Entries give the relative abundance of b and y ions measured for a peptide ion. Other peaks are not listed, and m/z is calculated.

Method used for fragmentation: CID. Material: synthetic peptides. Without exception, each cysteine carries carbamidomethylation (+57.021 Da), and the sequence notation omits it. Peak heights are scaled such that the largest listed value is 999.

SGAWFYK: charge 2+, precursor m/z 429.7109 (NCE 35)
145.0608 280 b2
147.1128 200 y1
216.0979 240 b3
310.1761 230 y2
322.1656 40 y4^2
357.6841 230 y5^2
386.1949 50 y6^2
402.1772 260 b4
457.2445 460 y3
549.2456 130 b5
643.3239 999 y4
712.3090 220 b6
714.3610 749 y5
771.3824 190 y6

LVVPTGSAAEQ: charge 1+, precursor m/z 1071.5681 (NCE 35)
562.2467 30 y6
654.3821 20 b7
663.2944 10 y7
725.4192 70 b8
760.3472 999 y8
796.4564 170 b9
859.4156 300 y9
925.4989 470 b10
958.4840 10 y10

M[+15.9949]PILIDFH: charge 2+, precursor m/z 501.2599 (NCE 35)
156.0768 94 y1
245.0954 203 b2
303.1452 999 y2
358.1795 328 b3
379.2158 47 y6^2
418.1721 375 y3
427.7422 94 y7^2
471.2636 219 b4
531.2562 328 y4
584.3477 94 b5
644.3402 484 y5
699.3746 890 b6
757.4243 328 y6
846.4430 94 b7
854.4771 47 y7

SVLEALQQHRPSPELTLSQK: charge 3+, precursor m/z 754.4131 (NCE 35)
275.1714 23 y2
300.1918 81 b3
345.2133 12 y6^2
362.2034 70 y3
429.2344 58 b4
458.2609 46 y8^2
475.2875 46 y4
500.2715 93 b5
501.7769 35 y9^2
503.7694 12 b9^2
550.3033 93 y10^2
576.3351 81 y5
581.8200 627 b10^2
613.3555 81 b6
628.3539 407 y11^2
630.3464 35 b11^2
673.8624 93 b12^2
689.4192 116 y6
696.8834 488 y12^2
722.3888 70 b13^2
741.4141 35 b7
760.9126 35 y13^2
786.9101 128 b14^2
818.4618 23 y7
824.9419 395 y14^2
843.4521 151 b15^2
869.4727 58 b8
881.4839 604 y15^2
893.9760 81 b16^2
915.5146 116 y8
917.0025 988 y16^2
950.5180 221 b17^2
981.5238 837 y17^2
994.0340 70 b18^2
1002.5466 46 y9
1006.5316 151 b9
1038.0658 999 y18^2
1058.0632 325 b19^2
1099.5994 465 y10
1162.6327 81 b10
1255.7004 12 y11

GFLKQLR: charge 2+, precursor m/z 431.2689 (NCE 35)
175.1190 90 y1
205.0972 260 b2
272.6819 170 y4^2
288.2030 150 y2
318.1812 100 b3
329.2239 729 y5^2
402.7581 120 y6^2
416.2616 859 y3
446.2762 20 b4
544.3566 999 y4
574.3348 40 b5
657.4406 509 y5
687.4188 60 b6

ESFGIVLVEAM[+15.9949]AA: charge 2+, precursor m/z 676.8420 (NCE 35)
308.1275 31 y3
379.1646 78 y4
421.1718 31 b4
508.2072 578 y5
534.2559 125 b5
607.2756 390 y6
633.3243 952 b6
720.3597 608 y7
746.4083 312 b7
819.4280 203 y8
845.4767 999 b8
932.5121 31 y9
974.5193 125 b9
1045.5564 31 b10
1192.5918 78 b11

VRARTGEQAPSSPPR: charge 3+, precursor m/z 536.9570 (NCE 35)
175.1190 70 y1
185.1159 20 y3^2
272.1717 30 y2
292.6850 10 b5^2
320.6743 110 y6^2
321.1957 40 b6^2
327.2139 70 b3
356.1928 50 y7^2
369.2245 180 y3
385.7170 20 b7^2
449.7463 10 b8^2
456.2565 190 y4
483.3150 30 b4
484.7434 20 y9^2
485.2649 330 b9^2
513.2542 100 y10^2
543.2885 140 y5
563.7780 20 y11^2
577.3073 100 b11^2
620.8233 809 b12^2
640.3413 999 y6
641.3842 549 b6
669.3497 80 b13^2
711.3784 360 y7
717.8760 180 b14^2
770.4268 20 b7
898.4854 10 b8

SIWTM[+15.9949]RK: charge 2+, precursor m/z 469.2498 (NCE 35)
147.1128 20 y1
201.1234 110 b2
303.2139 20 y2
369.1918 999 y5^2
387.2027 40 b3
425.7338 60 y6^2
450.2493 100 y3
488.2504 30 b4
551.2970 230 y4
737.3763 529 y5
791.3868 40 b6

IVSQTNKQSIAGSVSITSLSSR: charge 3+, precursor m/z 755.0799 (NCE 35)
262.1510 166 y2
275.1532 55 y5^2
300.1918 33 b3
325.6770 11 y6^2
349.1830 389 y3
382.2191 11 y7^2
425.7351 33 y8^2
428.2504 55 b4
462.2671 366 y4
475.2693 22 y9^2
493.7669 44 b9^2
518.7853 44 y10^2
529.2980 89 b5
547.2960 44 y11^2
549.2991 621 y5
550.3090 200 b10^2
582.8146 122 y12^2
585.8275 144 b11^2
614.3383 122 b12^2
639.3566 33 y13^2
643.3409 44 b6
650.3468 755 y6
657.8542 178 b13^2
682.8726 33 y14^2
707.3884 222 b14^2
746.9019 44 y15^2
763.4308 222 y7
771.4359 44 b7
807.4465 122 b16^2
810.9494 22 y16^2
850.4629 999 y8
857.9703 766 b17^2
867.9709 33 y17^2
899.4945 44 b8
901.4863 233 b18^2
918.4947 33 y18^2
949.5313 810 y9
958.0284 488 b19^2
982.5240 44 y19^2
986.5266 55 b9
1001.5444 278 b20^2
1026.0400 100 y20^2
1036.5634 178 y10
1045.0604 44 b21^2
1075.5742 100 y21^2
1093.5848 144 y11
1099.6106 78 b10
1164.6219 67 y12
1170.6477 55 b11

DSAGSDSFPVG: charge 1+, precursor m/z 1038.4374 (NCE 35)
418.1569 40 b5
419.2289 60 y4
533.1838 40 b6
620.2158 20 b7
708.3199 10 y7
765.3414 20 y8
767.2842 999 b8
836.3785 40 y9
864.3370 30 b9
963.4054 300 b10

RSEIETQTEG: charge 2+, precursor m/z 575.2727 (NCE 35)
205.0819 32 y2
306.1296 107 y3
373.1830 21 b3
422.7116 21 b7^2
434.1881 43 y4
473.2354 183 b8^2
486.2671 129 b4
535.2358 129 y5
537.7567 999 b9^2
615.3097 236 b5
664.2784 54 y6
716.3574 107 b6
777.3625 11 y7
844.4159 376 b7
906.4051 21 y8
945.4636 290 b8